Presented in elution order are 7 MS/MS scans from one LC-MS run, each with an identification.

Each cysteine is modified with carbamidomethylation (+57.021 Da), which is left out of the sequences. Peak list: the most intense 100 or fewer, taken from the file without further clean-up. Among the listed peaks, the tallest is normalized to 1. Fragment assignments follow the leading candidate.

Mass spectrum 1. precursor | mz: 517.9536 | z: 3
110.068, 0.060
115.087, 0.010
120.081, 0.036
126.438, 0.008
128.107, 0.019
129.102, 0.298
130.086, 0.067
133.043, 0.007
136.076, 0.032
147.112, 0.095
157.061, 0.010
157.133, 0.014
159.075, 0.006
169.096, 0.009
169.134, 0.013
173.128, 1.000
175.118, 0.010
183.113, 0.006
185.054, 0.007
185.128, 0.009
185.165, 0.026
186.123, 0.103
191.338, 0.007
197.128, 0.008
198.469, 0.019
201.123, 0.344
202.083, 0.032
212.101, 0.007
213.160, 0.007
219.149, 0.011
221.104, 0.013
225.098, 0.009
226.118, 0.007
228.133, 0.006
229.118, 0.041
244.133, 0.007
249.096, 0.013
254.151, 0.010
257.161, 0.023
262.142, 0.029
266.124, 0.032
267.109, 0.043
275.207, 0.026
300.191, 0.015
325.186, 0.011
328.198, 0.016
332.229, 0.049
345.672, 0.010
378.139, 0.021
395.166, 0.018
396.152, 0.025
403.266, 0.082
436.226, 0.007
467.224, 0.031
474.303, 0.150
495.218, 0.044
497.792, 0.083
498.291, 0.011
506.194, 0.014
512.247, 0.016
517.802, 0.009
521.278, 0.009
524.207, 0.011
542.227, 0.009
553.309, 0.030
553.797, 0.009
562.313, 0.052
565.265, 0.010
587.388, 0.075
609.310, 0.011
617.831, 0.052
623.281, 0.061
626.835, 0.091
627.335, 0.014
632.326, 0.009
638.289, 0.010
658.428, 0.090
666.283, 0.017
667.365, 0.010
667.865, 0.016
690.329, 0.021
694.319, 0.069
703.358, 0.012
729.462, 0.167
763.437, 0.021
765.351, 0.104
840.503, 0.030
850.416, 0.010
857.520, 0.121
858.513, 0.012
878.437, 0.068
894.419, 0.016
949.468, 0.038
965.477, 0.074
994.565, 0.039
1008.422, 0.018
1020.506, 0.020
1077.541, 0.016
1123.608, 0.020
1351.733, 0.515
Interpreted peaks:
| m/z | ion |
|---|---|
| 129.102 | y1-H2O |
| 130.086 | y1-NH3 |
| 147.112 | y1 |
| 157.133 | int AI-CO |
| 173.128 | a2 |
| 183.113 | b2-H2O |
| 185.128 | int AI |
| 185.165 | int LV-CO |
| 186.123 | int GK |
| 201.123 | b2 |
| 213.160 | int LV |
| 229.118 | int VE |
| 249.096 | int EH-H2O |
| 257.161 | int AGK |
| 266.124 | int HQ |
| 267.109 | int EH |
| 275.207 | y2 |
| 300.191 | b3 |
| 328.198 | int AAGK |
| 332.229 | y3 |
| 378.139 | int EEH-H2O |
| 395.166 | int EHQ |
| 396.152 | int EEH |
| 403.266 | y4 |
| 474.303 | y5 |
| 495.218 | int VEEH |
| 497.792 | y10(2+) |
| 498.291 | y10(2+)+i |
| 524.207 | int EEHQ |
| 553.309 | y11-H2O(2+) |
| 553.797 | y11-NH3(2+) |
| 562.313 | y11(2+) |
| 587.388 | y6 |
| 617.831 | y12-H2O(2+) |
| 626.835 | y12(2+) |
| 627.335 | y12(2+)+i |
| 658.428 | y7 |
| 667.365 | y13-H2O(2+) |
| 729.462 | y8 |
| 857.520 | y9 |
| 965.477 | b9 |
| 1351.733 | y13 |
Ranking:
  SLVEEHQAAIAAGKK: very strong, 99%
Calculated mass: 1550.8417 Da
Bond coverage: 13 of 14
Taxon: Sordaria macrospora

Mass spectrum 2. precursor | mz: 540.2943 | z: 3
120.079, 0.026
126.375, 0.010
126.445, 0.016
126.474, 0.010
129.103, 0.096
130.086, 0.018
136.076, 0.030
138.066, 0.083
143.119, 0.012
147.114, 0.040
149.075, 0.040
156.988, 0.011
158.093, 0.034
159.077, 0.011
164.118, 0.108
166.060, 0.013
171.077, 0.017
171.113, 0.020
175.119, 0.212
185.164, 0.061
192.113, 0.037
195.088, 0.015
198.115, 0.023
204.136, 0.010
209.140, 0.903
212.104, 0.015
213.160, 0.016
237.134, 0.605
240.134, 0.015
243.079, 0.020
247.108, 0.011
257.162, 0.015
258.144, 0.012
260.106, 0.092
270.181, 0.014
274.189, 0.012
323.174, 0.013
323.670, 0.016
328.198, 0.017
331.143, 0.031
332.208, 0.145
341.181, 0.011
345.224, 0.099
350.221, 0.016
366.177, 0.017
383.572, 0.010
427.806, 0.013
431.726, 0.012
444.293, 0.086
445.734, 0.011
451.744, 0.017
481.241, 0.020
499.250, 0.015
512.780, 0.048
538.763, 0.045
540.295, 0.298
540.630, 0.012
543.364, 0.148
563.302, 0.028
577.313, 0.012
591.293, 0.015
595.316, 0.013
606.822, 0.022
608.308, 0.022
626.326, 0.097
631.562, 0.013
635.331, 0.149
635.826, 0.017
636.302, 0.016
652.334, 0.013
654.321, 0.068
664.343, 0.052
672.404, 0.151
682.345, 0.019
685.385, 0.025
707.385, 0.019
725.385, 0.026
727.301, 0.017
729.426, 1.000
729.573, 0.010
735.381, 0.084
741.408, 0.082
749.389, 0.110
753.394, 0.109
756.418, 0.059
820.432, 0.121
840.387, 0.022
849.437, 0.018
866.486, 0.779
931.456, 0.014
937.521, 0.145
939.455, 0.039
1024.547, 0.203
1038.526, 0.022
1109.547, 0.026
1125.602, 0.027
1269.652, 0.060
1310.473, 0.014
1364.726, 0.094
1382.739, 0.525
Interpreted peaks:
| m/z | ion |
|---|---|
| 143.119 | int LG-CO |
| 158.093 | y1-NH3 |
| 159.077 | int SA |
| 171.113 | int LG |
| 175.119 | y1 |
| 185.164 | int VL-CO |
| 195.088 | int HG |
| 209.140 | a2 |
| 213.160 | int VL |
| 237.134 | b2 |
| 240.134 | int LGS-H2O |
| 257.162 | y2-NH3 |
| 258.144 | int LGS |
| 270.181 | int VLG |
| 274.189 | y2 |
| 328.198 | y3-NH3 |
| 332.208 | b3-H2O |
| 345.224 | y3 |
| 350.221 | b3 |
| 444.293 | y4 |
| 512.780 | y10(2+) |
| 540.295 | precursor(3+) |
| 540.630 | precursor(3+)+i |
| 543.364 | y5 |
| 563.302 | y11(2+) |
| 577.313 | b6-H2O |
| 595.316 | b6 |
| 606.822 | y12(2+) |
| 626.326 | y13-H2O(2+) |
| 635.331 | y13(2+) |
| 664.343 | b7-H2O |
| 672.404 | y6 |
| 682.345 | b7 |
| 729.426 | y7 |
| 735.381 | b8-H2O |
| 741.408 | y15(2+) |
| 753.394 | b8 |
| 866.486 | y8 |
| 937.521 | y9 |
| 1024.547 | y10 |
| 1125.602 | y11 |
| 1269.652 | y13 |
| 1364.726 | y14-H2O |
| 1382.739 | y14 |
Ranking:
  HVLGSTSAHGEVVAVR: very strong, 99%
Calculated mass: 1617.8587 Da
Bond coverage: 15 of 15
Taxon: Sordaria macrospora

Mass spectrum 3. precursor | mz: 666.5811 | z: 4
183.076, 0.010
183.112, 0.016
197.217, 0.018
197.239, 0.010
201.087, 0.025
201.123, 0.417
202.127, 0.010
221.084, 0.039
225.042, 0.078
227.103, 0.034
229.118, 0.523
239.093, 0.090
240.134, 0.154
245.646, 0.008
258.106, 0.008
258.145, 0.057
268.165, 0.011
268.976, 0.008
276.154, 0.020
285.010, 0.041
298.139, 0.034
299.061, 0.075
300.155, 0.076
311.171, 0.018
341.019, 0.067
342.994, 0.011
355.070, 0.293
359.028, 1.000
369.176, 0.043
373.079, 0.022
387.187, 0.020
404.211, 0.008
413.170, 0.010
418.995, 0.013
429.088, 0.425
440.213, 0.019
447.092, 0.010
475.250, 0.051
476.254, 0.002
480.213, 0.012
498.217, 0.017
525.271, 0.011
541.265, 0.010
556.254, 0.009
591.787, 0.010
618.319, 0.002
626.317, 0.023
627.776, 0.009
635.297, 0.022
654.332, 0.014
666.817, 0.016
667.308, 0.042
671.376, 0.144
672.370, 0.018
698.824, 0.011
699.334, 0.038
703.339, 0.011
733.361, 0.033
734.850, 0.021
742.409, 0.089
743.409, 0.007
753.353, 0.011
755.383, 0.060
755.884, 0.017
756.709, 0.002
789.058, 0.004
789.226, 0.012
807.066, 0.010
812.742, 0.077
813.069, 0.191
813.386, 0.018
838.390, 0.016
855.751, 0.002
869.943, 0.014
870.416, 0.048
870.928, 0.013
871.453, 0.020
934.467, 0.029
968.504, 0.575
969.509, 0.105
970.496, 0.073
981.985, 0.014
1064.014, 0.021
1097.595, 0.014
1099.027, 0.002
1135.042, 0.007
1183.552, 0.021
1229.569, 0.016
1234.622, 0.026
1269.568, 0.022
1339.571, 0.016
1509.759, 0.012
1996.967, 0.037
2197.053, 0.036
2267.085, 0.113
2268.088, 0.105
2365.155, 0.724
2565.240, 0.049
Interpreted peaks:
| m/z | ion |
|---|---|
| 201.123 | a2 |
| 202.127 | a2+i |
| 229.118 | b2 |
| 240.134 | int APA |
| 258.145 | y2-H2O |
| 268.165 | int APV |
| 276.154 | y2 |
| 298.139 | int EAP |
| 300.155 | b3 |
| 311.171 | int APAA |
| 369.176 | int EAPA |
| 387.187 | y3-NH3 |
| 404.211 | y3 |
| 475.250 | y4 |
| 476.254 | y4+i |
| 498.217 | int PAAEE |
| 626.317 | int PAAEEK |
| 671.376 | y6 |
| 742.409 | y7 |
| 743.409 | y7+i |
| 871.453 | y8 |
| 968.504 | y9 |
| 969.509 | y9+i |
| 2267.085 | y21 |
| 2268.088 | y21+i |
Ranking:
  VEAPAAEEKTEGPEEKPEAPVAQEK: strong, 90%
Calculated mass: 2662.2974 Da
Bond coverage: 10 of 24
Taxon: Sordaria macrospora

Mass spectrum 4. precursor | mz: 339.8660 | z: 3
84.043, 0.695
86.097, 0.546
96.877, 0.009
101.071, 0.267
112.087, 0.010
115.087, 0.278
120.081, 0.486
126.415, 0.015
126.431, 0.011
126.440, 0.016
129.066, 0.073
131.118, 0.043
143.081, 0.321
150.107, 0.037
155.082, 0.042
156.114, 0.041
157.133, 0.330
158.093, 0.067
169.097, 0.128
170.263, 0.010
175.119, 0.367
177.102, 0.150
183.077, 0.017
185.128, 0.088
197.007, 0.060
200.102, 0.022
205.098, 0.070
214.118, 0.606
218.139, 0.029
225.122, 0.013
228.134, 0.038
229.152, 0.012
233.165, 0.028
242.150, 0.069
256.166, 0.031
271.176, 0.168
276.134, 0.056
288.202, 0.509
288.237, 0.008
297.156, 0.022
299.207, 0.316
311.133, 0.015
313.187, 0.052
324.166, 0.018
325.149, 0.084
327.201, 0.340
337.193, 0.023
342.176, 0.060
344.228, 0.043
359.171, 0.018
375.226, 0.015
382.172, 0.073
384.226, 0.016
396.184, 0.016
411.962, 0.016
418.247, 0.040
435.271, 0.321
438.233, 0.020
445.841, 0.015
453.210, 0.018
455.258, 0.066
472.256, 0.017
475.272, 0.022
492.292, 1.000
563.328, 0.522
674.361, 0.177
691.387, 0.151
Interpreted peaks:
| m/z | ion |
|---|---|
| 84.043 | Q-NH3 immonium |
| 86.097 | L/I immonium |
| 101.071 | Q immonium |
| 112.087 | R-NH3 immonium |
| 115.087 | a2 |
| 120.081 | F immonium |
| 129.066 | int AG |
| 143.081 | b2 |
| 157.133 | int AI-CO |
| 158.093 | y1-NH3 |
| 175.119 | y1 |
| 177.102 | int GF-CO |
| 185.128 | int AI |
| 200.102 | int QA |
| 205.098 | int GF |
| 214.118 | b3 |
| 218.139 | y3(2+) |
| 242.150 | int IQ |
| 256.166 | int AAI |
| 271.176 | y2-NH3 |
| 276.134 | int AGF |
| 288.202 | y2 |
| 299.207 | a4 |
| 313.187 | int AIQ |
| 327.201 | b4 |
| 384.226 | int AAIQ |
| 418.247 | y3-NH3 |
| 435.271 | y3 |
| 438.233 | b5-NH3 |
| 455.258 | b5 |
| 492.292 | y4 |
| 563.328 | y5 |
| 674.361 | y6-NH3 |
| 691.387 | y6 |
Ranking:
  AAAIQAGFLR: very strong, 99%
Calculated mass: 1016.5767 Da
Bond coverage: 8 of 9
Taxon: Sordaria macrospora

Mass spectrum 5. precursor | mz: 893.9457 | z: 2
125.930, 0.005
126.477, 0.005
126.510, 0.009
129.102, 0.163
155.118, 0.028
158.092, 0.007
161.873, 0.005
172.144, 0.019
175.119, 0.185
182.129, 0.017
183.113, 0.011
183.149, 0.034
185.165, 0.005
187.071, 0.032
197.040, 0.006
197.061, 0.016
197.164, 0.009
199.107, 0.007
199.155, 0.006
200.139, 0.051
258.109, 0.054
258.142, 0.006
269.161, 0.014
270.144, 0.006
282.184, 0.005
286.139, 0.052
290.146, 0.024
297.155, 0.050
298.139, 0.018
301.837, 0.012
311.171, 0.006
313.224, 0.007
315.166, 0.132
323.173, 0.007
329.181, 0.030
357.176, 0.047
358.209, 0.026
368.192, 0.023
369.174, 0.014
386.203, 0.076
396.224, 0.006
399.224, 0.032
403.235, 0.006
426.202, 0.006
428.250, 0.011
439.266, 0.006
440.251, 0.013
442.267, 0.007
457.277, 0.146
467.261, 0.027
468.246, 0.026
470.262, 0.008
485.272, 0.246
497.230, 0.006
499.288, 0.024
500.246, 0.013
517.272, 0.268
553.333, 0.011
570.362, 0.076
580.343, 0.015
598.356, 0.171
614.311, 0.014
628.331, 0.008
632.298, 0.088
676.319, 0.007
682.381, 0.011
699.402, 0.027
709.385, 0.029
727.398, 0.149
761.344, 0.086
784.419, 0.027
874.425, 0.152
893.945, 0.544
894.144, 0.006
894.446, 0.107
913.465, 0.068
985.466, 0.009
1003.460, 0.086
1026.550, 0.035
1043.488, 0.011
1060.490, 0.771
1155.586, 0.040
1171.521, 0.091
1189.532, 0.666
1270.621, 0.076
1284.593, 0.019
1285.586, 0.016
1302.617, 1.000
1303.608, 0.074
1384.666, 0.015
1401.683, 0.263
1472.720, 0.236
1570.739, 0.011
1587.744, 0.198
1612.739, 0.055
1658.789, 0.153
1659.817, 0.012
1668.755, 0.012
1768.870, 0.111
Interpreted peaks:
| m/z | ion |
|---|---|
| 158.092 | y1-NH3 |
| 172.144 | a2 |
| 175.119 | y1 |
| 182.129 | b2-H2O |
| 183.113 | b2-NH3 |
| 187.071 | int AD |
| 200.139 | b2 |
| 258.109 | int ADA |
| 286.139 | int DAV |
| 290.146 | y2 |
| 297.155 | b3-H2O |
| 298.139 | b3-NH3 |
| 315.166 | b3 |
| 357.176 | int ADAV |
| 358.209 | a4 |
| 368.192 | b4-H2O |
| 369.174 | b4-NH3 |
| 386.203 | b4 |
| 399.224 | int DAVL |
| 457.277 | a5 |
| 467.261 | b5-H2O |
| 468.246 | b5-NH3 |
| 485.272 | b5 |
| 500.246 | y4-NH3 |
| 517.272 | y4 |
| 570.362 | a6 |
| 580.343 | b6-H2O |
| 598.356 | b6 |
| 632.298 | y5 |
| 699.402 | a7 |
| 709.385 | b7-H2O |
| 727.398 | b7 |
| 761.344 | y6 |
| 784.419 | b8 |
| 874.425 | y7 |
| 893.945 | precursor(2+) |
| 894.446 | precursor(2+)+i |
| 913.465 | b9 |
| 985.466 | y8-H2O |
| 1003.460 | y8 |
| 1026.550 | b10 |
| 1060.490 | y9 |
| 1155.586 | b11 |
| 1171.521 | y10-H2O |
| 1189.532 | y10 |
| 1270.621 | b12 |
| 1302.617 | y11 |
| 1384.666 | b13 |
| 1401.683 | y12 |
| 1472.720 | y13 |
| 1587.744 | y14 |
| 1658.789 | y15 |
Ranking:
  KADAVLEGELEDNLDR: very strong, 99%
Calculated mass: 1785.8745 Da
Bond coverage: 15 of 15
Taxon: Sordaria macrospora

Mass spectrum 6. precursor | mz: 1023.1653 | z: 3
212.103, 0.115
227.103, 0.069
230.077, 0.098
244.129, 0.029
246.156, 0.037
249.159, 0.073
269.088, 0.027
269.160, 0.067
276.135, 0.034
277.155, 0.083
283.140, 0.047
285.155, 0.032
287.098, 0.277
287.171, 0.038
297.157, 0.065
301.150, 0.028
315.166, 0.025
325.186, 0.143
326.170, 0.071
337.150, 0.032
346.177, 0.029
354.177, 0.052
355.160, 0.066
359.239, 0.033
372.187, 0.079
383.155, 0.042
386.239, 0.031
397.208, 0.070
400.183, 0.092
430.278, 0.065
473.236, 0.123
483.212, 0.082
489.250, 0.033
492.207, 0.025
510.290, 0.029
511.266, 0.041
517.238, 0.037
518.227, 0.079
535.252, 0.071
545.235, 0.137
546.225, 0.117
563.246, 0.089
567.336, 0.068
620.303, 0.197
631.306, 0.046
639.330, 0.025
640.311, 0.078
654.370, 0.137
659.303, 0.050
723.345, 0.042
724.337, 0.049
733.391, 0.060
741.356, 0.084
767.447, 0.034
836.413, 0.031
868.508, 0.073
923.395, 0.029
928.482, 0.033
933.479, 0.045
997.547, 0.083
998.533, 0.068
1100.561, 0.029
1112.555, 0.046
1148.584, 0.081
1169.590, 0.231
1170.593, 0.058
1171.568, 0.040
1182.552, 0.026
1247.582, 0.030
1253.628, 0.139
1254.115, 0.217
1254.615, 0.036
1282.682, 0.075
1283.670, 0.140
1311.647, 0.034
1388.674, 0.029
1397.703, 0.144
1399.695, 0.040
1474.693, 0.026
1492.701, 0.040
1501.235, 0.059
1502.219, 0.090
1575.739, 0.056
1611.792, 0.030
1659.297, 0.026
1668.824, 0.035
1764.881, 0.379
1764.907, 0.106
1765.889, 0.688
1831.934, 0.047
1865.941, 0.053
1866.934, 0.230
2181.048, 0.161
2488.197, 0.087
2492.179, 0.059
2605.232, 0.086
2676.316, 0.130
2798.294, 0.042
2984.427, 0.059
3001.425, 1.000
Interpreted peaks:
| m/z | ion |
|---|---|
| 212.103 | int PGG |
| 244.129 | b3 |
| 246.156 | y2 |
| 325.186 | int PNL |
| 359.239 | y3 |
| 430.278 | y4 |
| 511.266 | int PNLW |
| 535.252 | a6 |
| 545.235 | b6-H2O |
| 563.246 | b6 |
| 567.336 | y5 |
| 640.311 | int PNLWE |
| 654.370 | y6 |
| 741.356 | int PNLWET |
| 767.447 | y7 |
| 868.508 | y8 |
| 933.479 | y19(2+) |
| 997.547 | y9 |
| 1112.555 | y10 |
| 1169.590 | y11 |
| 1170.593 | y11+i |
| 1282.682 | y12 |
| 1397.703 | y13 |
| 1764.881 | y18 |
| 1765.889 | y18+i |
| 1865.941 | y19 |
| 2181.048 | y21 |
| 2488.197 | y24-NH3 |
Ranking:
  AATDGFPNLWETPGGGVDLGDETLSHALAR: very strong, 98%
Calculated mass: 3066.4683 Da
Bond coverage: 17 of 29
Taxon: Sordaria macrospora
Probably co-isolated: DNGIYLVGGSIPEVAIEEGTEDKKTYYNTSLIFGPDGK (4+, m/z 1023.26): b2 230.077, b3 287.098, b4 400.183, y5 473.236, y6 620.303, y7 733.391, y22 2492.179, y24 2676.316

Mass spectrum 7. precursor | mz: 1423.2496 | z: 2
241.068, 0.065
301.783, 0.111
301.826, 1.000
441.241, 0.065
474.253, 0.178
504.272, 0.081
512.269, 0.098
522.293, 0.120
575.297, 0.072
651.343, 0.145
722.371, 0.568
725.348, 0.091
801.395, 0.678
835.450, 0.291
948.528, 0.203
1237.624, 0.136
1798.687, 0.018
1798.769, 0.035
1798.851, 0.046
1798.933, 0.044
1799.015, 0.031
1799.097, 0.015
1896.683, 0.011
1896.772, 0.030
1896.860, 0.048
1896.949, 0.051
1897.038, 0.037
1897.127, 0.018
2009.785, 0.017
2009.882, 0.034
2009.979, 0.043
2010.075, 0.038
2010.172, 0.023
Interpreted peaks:
| m/z | ion |
|---|---|
| 474.253 | y4 |
| 504.272 | b5-H2O |
| 512.269 | int PTLEA |
| 522.293 | b5 |
| 575.297 | y5 |
| 651.343 | b6 |
| 722.371 | b7 |
| 801.395 | y7 |
| 835.450 | b8 |
| 948.528 | b9 |
| 1237.624 | y11 |
| 1798.851 | y16 |
Ranking:
  (pyro)-QVPTLEALLVEADFVSLHVPETPETK: strong, 90%
Calculated mass: 2844.4797 Da
Bond coverage: 10 of 25
Taxon: Sordaria macrospora

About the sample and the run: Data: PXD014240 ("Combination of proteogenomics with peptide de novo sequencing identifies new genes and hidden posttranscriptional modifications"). The sample derives from Sordaria macrospora. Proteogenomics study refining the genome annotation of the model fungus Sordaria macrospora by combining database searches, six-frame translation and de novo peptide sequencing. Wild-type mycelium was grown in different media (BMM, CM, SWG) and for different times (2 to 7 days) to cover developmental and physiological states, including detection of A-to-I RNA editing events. Sample details: strain: R19027 (wild type); genotype: wild type; genome: PRJNA391581; material: mycelium; time: 7 days; medium: BMM liquid medium; method: trypsin digestion, pH 8. Digestion was done with trypsin.